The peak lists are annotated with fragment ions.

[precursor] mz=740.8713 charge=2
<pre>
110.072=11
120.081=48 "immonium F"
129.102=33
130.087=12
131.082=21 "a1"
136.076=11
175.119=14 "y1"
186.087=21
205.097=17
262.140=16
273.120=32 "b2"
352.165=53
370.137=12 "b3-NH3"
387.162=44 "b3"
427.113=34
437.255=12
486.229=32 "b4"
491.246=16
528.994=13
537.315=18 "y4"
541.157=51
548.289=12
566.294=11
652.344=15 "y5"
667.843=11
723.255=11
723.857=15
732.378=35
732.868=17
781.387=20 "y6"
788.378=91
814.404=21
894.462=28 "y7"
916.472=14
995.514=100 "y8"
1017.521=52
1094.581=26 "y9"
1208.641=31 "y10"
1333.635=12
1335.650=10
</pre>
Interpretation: [Carbamidomethyl]-TNNVTLEDFSKR
Probability: 0.60

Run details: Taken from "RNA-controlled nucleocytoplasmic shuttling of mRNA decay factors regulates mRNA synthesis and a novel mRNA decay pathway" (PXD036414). Derived from Saccharomyces cerevisiae. Digestion enzyme: trypsin. Precursors were fragmented using HCD; instrument: Q Exactive.